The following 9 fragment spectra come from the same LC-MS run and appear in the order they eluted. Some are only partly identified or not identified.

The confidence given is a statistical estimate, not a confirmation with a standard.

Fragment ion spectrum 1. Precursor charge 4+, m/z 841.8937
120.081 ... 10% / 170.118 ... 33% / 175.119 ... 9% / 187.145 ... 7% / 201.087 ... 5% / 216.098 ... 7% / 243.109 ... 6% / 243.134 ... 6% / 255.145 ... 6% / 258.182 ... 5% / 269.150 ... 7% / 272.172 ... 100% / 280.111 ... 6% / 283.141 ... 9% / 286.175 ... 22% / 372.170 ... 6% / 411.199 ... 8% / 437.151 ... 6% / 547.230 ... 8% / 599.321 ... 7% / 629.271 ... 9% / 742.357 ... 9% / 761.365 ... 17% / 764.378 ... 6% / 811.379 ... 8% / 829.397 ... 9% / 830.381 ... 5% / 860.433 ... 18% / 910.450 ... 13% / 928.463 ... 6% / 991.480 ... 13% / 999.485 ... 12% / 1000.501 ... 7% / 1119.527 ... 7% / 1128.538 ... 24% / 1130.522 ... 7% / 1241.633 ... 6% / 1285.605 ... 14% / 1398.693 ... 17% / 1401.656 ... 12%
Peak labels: 175.119 y(1) | 272.172 y(2) | 547.230 y(4) | 761.365 y(5) | 860.433 y(6) | 991.480 y(7) | 1119.527 y(8) | 1401.656 y(11) | 372.170 b(3) | 629.271 b(5) | 742.357 b(6) | 829.397 b(7) | 928.463 b(8) | 999.485 b(9) | 1128.538 b(10) | 1241.633 b(11) | 764.378 b(14)^2 | 255.145 y(2)-17 | 830.381 y(13)-18^2 | 811.379 b(7)-18 | 910.450 b(8)-18 | 201.087 internal AE | 216.098 internal TN | 243.109 internal NQ | 243.134 internal EI | 283.141 internal PAN | 411.199 internal PANQ | 437.151 internal C(+57.02)FE | 120.081 immonium F
Top candidate: AYHEQLSVAEITNAC(+57.02)FEPANQMVK(+86.04)C(+57.02)DPR (90%)
Calculated monoisotopic mass: 3363.5322 Da
Matched intensity: 73%
Residues whose order the peaks leave open: A1-H3, E4-Q5, T12-A14, C15-E17, P18-N20, C25-D26

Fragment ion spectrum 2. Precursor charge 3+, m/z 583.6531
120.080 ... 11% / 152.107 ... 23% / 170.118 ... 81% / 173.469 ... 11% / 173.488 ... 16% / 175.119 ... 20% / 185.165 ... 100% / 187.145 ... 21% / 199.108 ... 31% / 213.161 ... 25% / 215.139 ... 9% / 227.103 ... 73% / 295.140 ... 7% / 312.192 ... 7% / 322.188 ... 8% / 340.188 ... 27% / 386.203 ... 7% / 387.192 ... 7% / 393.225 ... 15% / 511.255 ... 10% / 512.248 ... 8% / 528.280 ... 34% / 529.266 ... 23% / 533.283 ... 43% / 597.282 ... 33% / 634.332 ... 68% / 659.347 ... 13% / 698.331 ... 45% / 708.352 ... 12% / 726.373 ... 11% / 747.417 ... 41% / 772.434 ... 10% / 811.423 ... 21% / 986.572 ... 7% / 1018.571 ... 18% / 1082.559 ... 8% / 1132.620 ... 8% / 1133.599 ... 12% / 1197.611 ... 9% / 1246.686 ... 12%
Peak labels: 175.119 y(1) | 322.188 y(2) | 393.225 y(3) | 597.282 y(5) | 698.331 y(6) | 811.423 y(7) | 1082.559 y(9) | 213.161 b(2) | 533.283 y(5)-64 | 634.332 y(6)-64 | 747.417 y(7)-64 | 1018.571 y(9)-64 | 1132.620 y(10)-64 | 185.165 a(2) | 340.188 internal IPE | 386.203 internal NGK(+86.04) | 511.255 internal PELNG | 120.080 immonium F
Top candidate: VIPELNGK(+86.04)LTGM(+15.99)AFR selected as M+1 (70%); or VIPELN(+0.98)GK(+86.04)LTGM(+15.99)AFR (20%)

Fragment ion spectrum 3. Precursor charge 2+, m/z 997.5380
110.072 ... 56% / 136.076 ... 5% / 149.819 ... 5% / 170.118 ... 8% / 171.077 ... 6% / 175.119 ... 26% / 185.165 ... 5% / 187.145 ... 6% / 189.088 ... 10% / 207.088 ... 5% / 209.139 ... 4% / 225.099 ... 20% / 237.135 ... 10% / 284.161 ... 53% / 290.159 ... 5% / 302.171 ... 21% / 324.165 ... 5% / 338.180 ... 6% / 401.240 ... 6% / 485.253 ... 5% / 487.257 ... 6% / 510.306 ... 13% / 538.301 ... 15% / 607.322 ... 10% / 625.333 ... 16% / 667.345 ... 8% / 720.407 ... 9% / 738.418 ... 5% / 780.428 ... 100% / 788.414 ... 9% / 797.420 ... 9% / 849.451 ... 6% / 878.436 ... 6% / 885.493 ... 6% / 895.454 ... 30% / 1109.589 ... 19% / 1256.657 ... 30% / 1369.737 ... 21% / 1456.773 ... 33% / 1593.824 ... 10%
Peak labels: 175.119 y(1) | 667.345 y(4) | 780.428 y(5) | 895.454 y(6) | 1109.589 y(8) | 1256.657 y(9) | 1369.737 y(10) | 1456.773 y(11) | 1593.824 y(12) | 797.420 y(12)^2 | 189.088 b(2) | 302.171 b(3) | 401.240 b(4) | 538.301 b(5) | 625.333 b(6) | 738.418 b(7) | 885.493 b(8) | 487.257 y(3)-17 | 878.436 y(6)-17 | 788.414 y(12)-18^2 | 171.077 b(2)-18 | 284.161 b(3)-18 | 607.322 b(6)-18 | 720.407 b(7)-18 | 510.306 a(5) | 207.088 internal HS-18 | 209.139 internal VH-28 | 225.099 internal HS | 237.135 internal VH | 324.165 internal VHS | 485.253 internal HSLF | 110.072 immonium H | 136.076 immonium Y
Top candidate: STLVHSLFLTDLYK(+86.04)DR (90%)
Calculated monoisotopic mass: 1993.0520 Da
Matched intensity: 94%
Residues whose order the peaks leave open: S1-T2, L9-T10, Y13-D15

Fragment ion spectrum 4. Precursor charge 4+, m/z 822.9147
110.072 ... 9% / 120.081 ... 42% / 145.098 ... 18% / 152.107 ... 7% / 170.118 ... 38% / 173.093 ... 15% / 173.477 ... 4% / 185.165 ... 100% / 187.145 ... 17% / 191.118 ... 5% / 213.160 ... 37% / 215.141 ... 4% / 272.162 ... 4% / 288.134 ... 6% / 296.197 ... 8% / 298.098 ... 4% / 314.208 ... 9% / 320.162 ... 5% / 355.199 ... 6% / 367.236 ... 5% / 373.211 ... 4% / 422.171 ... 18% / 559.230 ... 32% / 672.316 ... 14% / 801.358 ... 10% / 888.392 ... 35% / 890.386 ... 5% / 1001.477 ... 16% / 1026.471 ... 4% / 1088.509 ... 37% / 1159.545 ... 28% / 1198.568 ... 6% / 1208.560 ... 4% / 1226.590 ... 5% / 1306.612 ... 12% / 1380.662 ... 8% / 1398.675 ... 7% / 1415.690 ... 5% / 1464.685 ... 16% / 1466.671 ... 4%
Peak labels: 422.171 y(3) | 559.230 y(4) | 672.316 y(5) | 801.358 y(6) | 888.392 y(7) | 1001.477 y(8) | 1088.509 y(9) | 1159.545 y(10) | 1306.612 y(11) | 1464.685 y(13) | 213.160 b(2) | 314.208 b(3) | 296.197 b(3)-18 | 367.236 b(4)-18 | 185.165 a(2) | 145.098 internal TA-28 | 173.093 internal TA | 187.145 internal IT-28 | 215.141 internal IT | 272.162 internal K(+86.04)G | 298.098 internal HC(+57.02) | 320.162 internal TAF | 355.199 internal K(+86.04)GT-18 | 373.211 internal K(+86.04)GT | 110.072 immonium H | 120.081 immonium F
Top candidate: VITAFNDGLNHLDSLK(+86.04)GTFASLSELHC(+57.02)DK (35%); or something else (65%)

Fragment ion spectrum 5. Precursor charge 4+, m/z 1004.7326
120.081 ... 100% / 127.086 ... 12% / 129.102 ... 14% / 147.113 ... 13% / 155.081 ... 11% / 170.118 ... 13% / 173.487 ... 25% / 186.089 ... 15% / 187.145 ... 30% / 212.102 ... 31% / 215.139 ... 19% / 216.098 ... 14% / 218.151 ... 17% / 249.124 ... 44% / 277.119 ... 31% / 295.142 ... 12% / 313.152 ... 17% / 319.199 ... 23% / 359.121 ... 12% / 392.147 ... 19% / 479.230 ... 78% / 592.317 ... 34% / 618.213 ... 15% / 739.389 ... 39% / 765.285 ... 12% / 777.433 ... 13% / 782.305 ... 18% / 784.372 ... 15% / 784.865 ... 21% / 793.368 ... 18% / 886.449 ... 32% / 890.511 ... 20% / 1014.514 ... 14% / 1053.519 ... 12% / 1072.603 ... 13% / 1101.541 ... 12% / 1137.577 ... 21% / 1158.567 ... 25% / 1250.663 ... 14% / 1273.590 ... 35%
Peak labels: 147.113 y(1) | 218.151 y(2) | 319.199 y(3) | 479.230 y(4) | 592.317 y(5) | 739.389 y(6) | 886.449 y(7) | 1014.514 y(8) | 1101.541 y(9) | 1158.567 y(10) | 1273.590 y(11) | 793.368 y(14)^2 | 277.119 b(2) | 392.147 b(3) | 782.305 b(6) | 129.102 y(1)-18 | 784.372 y(14)-18^2 | 784.865 y(14)-17^2 | 618.213 b(5)-17 | 765.285 b(6)-17 | 249.124 a(2) | 127.086 internal GP-28 | 155.081 internal GP | 186.089 internal AN | 212.102 internal PN | 216.098 internal NT | 295.142 internal PNT-18 | 313.152 internal PNT | 359.121 internal DEN | 120.081 immonium F
Top candidate: FEDENFILK(+72.02)HTGPGILSM(+15.99)ANAGPNTN(+0.98)GSQFFIC(+57.02)TAK (40%); or something else (60%)

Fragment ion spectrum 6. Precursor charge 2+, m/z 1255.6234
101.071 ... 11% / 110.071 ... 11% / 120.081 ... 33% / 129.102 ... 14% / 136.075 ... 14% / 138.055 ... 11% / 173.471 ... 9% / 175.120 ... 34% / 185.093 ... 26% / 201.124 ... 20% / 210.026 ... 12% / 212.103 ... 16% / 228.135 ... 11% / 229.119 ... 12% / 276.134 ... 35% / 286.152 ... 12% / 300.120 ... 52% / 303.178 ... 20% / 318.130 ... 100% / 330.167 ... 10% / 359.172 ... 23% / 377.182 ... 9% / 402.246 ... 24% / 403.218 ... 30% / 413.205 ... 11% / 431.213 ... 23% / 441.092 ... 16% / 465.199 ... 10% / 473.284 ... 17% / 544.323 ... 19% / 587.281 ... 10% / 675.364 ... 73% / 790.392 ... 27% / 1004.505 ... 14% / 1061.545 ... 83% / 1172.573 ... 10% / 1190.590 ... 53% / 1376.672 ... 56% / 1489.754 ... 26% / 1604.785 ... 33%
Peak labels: 175.120 y(1) | 303.178 y(2) | 402.246 y(3) | 473.284 y(4) | 544.323 y(5) | 675.364 y(6) | 790.392 y(7) | 1061.545 y(9) | 1190.590 y(10) | 1376.672 y(11) | 1489.754 y(12) | 1604.785 y(13) | 318.130 b(3) | 431.213 b(4) | 286.152 y(2)-17 | 1172.573 y(10)-18 | 587.281 y(10)-17^2 | 185.093 b(2)-18 | 300.120 b(3)-18 | 413.205 b(4)-18 | 403.218 a(4) | 201.124 internal TV | 228.135 internal VQ | 229.119 internal DI | 276.134 internal FQ | 330.167 internal K(+86.04)D | 359.172 internal FQT-18 | 377.182 internal FQT | 101.071 immonium Q | 120.081 immonium F
Top candidate: TTDIFQTVDLWEGK(+86.04)DMAAVQR (90%)
Calculated monoisotopic mass: 2509.2159 Da
Matched intensity: 88%
Protein's organism: Mus musculus
Residues whose order the peaks leave open: T1-D3, F5-V8, G13-K14

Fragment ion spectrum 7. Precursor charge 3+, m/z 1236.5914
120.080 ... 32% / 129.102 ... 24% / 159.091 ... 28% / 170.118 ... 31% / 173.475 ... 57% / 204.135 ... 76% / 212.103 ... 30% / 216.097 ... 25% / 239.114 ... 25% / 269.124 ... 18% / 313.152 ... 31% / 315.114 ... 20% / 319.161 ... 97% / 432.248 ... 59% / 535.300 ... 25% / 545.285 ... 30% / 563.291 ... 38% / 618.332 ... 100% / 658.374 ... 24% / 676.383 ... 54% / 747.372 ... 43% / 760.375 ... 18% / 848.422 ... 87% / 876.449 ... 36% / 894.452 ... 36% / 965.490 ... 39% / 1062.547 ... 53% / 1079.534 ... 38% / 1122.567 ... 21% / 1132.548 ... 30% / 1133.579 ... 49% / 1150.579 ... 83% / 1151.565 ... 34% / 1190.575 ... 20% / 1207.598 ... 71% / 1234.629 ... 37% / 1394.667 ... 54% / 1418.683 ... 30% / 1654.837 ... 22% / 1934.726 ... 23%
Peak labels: 204.135 y(2) | 319.161 y(3) | 432.248 y(4) | 618.332 y(5) | 747.372 y(6) | 848.422 y(7) | 1062.547 y(8) | 1133.579 y(9) | 1234.629 y(10) | 1394.667 y(11) | 1654.837 y(13) | 239.114 b(2) | 563.291 b(6) | 676.383 b(7) | 894.452 b(9) | 965.490 b(10) | 1079.534 b(11) | 1150.579 b(12) | 1207.598 b(13) | 1418.683 b(15) | 760.375 b(16)^2 | 129.102 y(1)-18 | 545.285 b(6)-18 | 658.374 b(7)-18 | 876.449 b(9)-18 | 1132.548 b(12)-18 | 1190.575 b(13)-17 | 535.300 a(6) | 212.103 internal PN | 216.097 internal NT | 269.124 internal GPN | 313.152 internal PNT | 120.080 immonium F | 159.091 immonium W
Top candidate: HTGPGILSMANAGPNTN(+0.98)GSQFFIC(+57.02)TAK(+86.04)TEWLDGK (80%); or HTGPGILSMANAGPNTNGSQ(+0.98)FFIC(+57.02)TAK(+86.04)TEWLDGK (5%); or something else (15%)
Protein's organism: Mus musculus

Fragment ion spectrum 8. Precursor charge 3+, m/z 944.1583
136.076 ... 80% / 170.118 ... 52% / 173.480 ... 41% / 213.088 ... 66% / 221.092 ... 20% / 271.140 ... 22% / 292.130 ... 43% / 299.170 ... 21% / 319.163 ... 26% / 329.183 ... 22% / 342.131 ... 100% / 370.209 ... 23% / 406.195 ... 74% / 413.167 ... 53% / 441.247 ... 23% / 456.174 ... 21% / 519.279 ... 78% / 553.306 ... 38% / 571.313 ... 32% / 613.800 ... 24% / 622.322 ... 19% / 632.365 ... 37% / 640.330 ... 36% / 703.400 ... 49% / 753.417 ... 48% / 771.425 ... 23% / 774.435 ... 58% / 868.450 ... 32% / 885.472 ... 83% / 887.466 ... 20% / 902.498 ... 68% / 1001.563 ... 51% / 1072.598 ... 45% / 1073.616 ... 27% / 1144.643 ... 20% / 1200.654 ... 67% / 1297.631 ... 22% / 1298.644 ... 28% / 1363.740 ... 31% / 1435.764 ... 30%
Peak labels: 319.163 y(3) | 406.195 y(4) | 519.279 y(5) | 632.365 y(6) | 703.400 y(7) | 774.435 y(8) | 902.498 y(9) | 1001.563 y(10) | 1072.598 y(11) | 1200.654 y(13) | 1363.740 y(14) | 571.313 b(4) | 771.425 b(6) | 885.472 b(7) | 613.800 b(10)^2 | 1297.631 b(11) | 553.306 b(4)-18 | 640.330 b(5)-18 | 753.417 b(6)-18 | 868.450 b(7)-17 | 329.183 a(3) | 213.088 internal PD | 221.092 internal YG | 271.140 internal QAA | 292.130 internal AYG | 299.170 internal AVQ | 342.131 internal PDE | 370.209 internal AAVQ | 413.167 internal PDEA | 456.174 internal NPDE | 136.076 immonium Y | 1298.644 b(11) isotope
Top candidate: ELNK(+86.04)SINPDEAVAYGAAVQAAILSGDK (90%)
Calculated monoisotopic mass: 2829.4396 Da
Matched intensity: 86%
Protein's organism: Mus musculus
Residues whose order the peaks leave open: E1-K4, S5-I6, P8-E10, V12-A13, G15-A16, G25-K27

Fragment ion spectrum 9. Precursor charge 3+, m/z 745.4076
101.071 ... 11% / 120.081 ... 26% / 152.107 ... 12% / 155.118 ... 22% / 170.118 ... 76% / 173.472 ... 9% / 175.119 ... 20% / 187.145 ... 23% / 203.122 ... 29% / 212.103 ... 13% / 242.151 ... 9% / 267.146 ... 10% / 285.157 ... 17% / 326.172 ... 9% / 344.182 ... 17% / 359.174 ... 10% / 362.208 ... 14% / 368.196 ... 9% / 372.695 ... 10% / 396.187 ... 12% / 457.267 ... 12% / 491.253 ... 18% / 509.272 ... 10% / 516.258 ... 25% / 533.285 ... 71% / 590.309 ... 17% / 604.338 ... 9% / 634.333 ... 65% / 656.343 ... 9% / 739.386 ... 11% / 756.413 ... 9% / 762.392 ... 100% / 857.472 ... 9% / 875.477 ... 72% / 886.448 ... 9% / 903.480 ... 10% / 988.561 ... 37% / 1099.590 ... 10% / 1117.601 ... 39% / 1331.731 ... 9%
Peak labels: 175.119 y(1) | 533.285 y(4) | 267.146 y(4)^2 | 634.333 y(5) | 762.392 y(6) | 875.477 y(7) | 988.561 y(8) | 1331.731 y(10) | 359.174 b(3) | 756.413 b(7) | 903.480 b(8) | 516.258 y(4)-17 | 372.695 y(6)-18^2 | 857.472 y(7)-18 | 739.386 b(7)-17 | 886.448 b(8)-17 | 203.122 a(2) | 1117.601 p^2 | 212.103 internal PN | 242.151 internal LQ | 285.157 internal NGL | 326.172 internal K(+86.04)E-18 | 344.182 internal K(+86.04)E | 362.208 internal FK(+86.04) | 457.267 internal K(+86.04)EL | 491.253 internal FK(+86.04)E | 604.338 internal LFK(+86.04)E | 101.071 immonium Q | 120.081 immonium F
Top candidate: VMQNGLLFK(+86.04)ELLQTPNFR (90%)
Calculated monoisotopic mass: 2233.1929 Da
Matched intensity: 77%
Protein's organism: Mus musculus
Residues whose order the peaks leave open: V1-Q3, N4-L7, K9-E10, P15-F17

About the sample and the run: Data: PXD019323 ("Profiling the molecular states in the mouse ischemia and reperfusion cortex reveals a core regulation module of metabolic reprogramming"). Sampled organism(s): Mus musculus. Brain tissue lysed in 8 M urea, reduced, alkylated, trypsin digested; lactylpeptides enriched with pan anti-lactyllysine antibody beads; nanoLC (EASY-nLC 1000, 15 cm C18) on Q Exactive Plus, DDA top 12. Protease for the digest: trypsin. Spectra from Q Exactive Plus, fragmentation method HCD.